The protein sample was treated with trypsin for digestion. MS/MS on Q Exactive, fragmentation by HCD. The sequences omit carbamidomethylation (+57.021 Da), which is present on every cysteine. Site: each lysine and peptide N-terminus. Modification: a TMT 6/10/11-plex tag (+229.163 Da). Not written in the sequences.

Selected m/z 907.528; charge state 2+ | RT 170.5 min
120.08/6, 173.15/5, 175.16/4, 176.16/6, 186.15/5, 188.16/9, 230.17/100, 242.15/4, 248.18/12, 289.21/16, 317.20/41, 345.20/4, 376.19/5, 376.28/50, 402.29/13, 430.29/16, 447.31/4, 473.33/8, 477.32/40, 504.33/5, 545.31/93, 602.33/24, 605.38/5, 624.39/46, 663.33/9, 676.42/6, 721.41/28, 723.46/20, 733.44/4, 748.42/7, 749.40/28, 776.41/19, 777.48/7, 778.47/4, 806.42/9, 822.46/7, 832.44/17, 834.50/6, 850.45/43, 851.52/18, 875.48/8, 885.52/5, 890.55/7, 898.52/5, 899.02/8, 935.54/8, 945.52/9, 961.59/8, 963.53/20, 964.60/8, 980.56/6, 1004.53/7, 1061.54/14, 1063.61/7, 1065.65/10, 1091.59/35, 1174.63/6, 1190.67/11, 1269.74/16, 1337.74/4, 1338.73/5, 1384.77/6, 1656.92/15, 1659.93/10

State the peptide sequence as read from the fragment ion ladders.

Precursor neutral mass is 1813.041 Da (m/z 907.528, charge state 2+).

From the C-terminus, the y series, with water plus one proton (19.018) as its origin:
y1 376.28: +357.26 = K(+229.16)
y2 477.32: +101.04 = T
y3 624.39: +147.07 = F
y4 723.46: +99.07 = V
y5 851.52: +128.06 = Q
y6 964.60: +113.08 = L/I
y7 1065.65: +101.05 = T
y9 1269.74: +204.09 = possibly F + G
y10 1384.77: +115.03 = D
From the final y ion to the whole peptide (MH+): 429.28 = possibly L/I + S, or T + V, after taking off the terminal +229.16

From the N-terminus, the b series, with one proton (1.007) as its origin:
b1 317.20: +316.19 = S with the terminal +229.16
b2 430.29: +113.09 = L/I
b3 545.31: +115.02 = D
b4 602.33: +57.02 = G
b5 749.40: +147.07 = F
b6 850.45: +101.05 = T
b7 963.53: +113.08 = L/I
b8 1091.59: +128.06 = Q
b9 1190.67: +99.08 = V
b10 1337.74: +147.07 = F
Delta (MH+ - H2O - last b): 458.30 = possibly K(+229.16) + T

The sequence assigned to this spectrum is SLDGFTIQVFTK, and its computed mass is 1813.039 Da. Telling L from I takes more than these masses.

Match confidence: confident
Fragment assignments:
- 120.08: imm. F
- 230.17: tag ion
- 242.15: internal IQ
- 289.21: a1
- 317.20: b1
- 376.28: y1
- 402.29: a2
- 430.29: b2
- 477.32: y2
- 545.31: b3
- 602.33: b4
- 624.39: y3
- 721.41: a5
- 723.46: y4
- 749.40: b5
- 822.46: a6
- 832.44: b6-H2O
- 850.45: b6
- 851.52: y5
- 898.52: precursor-H2O++
- 899.02: precursor-NH3++
- 935.54: a7
- 945.52: b7-H2O
- 963.53: b7
- 964.60: y6
- 1063.61: a8
- 1065.65: y7
- 1091.59: b8
- 1190.67: b9
- 1269.74: y9
- 1337.74: b10
- 1338.73: b10 M+1
- 1384.77: y10